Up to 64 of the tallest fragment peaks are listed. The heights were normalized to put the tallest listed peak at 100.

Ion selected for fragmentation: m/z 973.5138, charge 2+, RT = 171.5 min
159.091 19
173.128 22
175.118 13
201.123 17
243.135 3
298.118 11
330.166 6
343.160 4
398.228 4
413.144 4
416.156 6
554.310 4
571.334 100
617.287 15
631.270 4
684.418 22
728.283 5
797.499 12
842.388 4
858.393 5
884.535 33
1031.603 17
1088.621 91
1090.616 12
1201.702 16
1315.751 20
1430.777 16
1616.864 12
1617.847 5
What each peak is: y1 +R 175.118, y4 +PWI 571.334, y5 +L 684.418, y6 +L 797.499, y7 +S 884.535, y8 +F 1031.603, y9 +G 1088.621, y10 +L 1201.702, y11 +N 1315.751, y12 +D 1430.777, y13 +W 1616.864, b2 +SL 201.123, b3 +E 330.166, b5 +WD 631.270, b7 +NL 858.393, y4-NH3 554.310, b6-NH3 728.283, a2 173.128, int. LE 243.135, int. DNL 343.160, int. WDN 416.156, W immonium 159.091
Sequences that fit: {"SLEWDNLGFSLLPWIR": "almost certain"}
Elemental formula: C93H136N22O24
Monoisotopic mass: 1945.0098 Da
Precursor error: +1.7 ppm
Source protein: ATP-dependent rRNA helicase SPB4 (SPB4, P25808)
Residues: 4-19
Precursor neutral mass: 1945.013 Da
Residues whose order the peaks leave open: S1-L2, P13-I15

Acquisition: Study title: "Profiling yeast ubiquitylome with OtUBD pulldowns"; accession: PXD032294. This sample is of Saccharomyces cerevisiae origin. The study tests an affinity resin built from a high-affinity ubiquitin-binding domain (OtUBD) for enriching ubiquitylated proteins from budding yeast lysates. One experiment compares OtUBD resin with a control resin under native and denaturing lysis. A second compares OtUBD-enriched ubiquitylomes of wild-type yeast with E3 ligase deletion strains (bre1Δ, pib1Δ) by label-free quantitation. Recorded for this sample: material: whole cell lysate, affinity pulldown eluate; medium: YPD; time: mid-exponential phase. Digestion was done with trypsin. Spectrometer: Q Exactive.